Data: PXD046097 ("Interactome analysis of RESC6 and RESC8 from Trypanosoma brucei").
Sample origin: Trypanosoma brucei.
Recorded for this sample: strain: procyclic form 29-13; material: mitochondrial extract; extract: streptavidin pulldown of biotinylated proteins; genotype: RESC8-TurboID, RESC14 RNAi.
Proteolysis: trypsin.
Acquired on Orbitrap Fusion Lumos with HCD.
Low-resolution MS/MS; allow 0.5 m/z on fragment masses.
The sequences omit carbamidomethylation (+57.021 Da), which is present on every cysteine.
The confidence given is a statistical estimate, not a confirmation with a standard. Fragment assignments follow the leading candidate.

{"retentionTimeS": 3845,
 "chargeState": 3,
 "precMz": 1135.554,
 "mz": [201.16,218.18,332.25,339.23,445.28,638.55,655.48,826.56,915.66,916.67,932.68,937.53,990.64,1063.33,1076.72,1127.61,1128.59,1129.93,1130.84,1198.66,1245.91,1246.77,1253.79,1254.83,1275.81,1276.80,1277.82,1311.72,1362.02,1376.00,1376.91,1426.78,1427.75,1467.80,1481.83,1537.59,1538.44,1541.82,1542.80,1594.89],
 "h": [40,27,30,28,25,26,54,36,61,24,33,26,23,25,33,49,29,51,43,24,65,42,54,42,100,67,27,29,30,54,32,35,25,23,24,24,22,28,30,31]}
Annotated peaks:
mz,ion
218.18,y2 +AK
332.25,y3 +N
445.28,y4 +L
655.48,y6 +PL
915.66,y8 +PY
1253.79,y11 +PLQ
932.68,y16 2+
201.16,b2 +SL
826.56,b8
1127.61,b11 +EGD
1198.66,b12 +A
1311.72,b13 +I
1426.78,b14 +D
1541.82,b15 +D
1076.72,b20 2+
1245.91,b23 2+ +PLQ
1537.59,b28 2+
937.53,b9-H2O
1376.00,b25 2+ or y25 2+
1129.93,parent-H2O 3+
916.67,y8 M+1
1128.59,b11 M+1
1254.83,y11 M+1
1427.75,b14 M+1
1542.80,b15 M+1
Leading candidate: SLLPSRGDEGDAIDDGEECIPLQPYPLLNAK, carrying a sodium ion in place of a proton (+21.982 Da) at an undetermined site
Probability correct: 40%
Observed mass: 3403.640 Da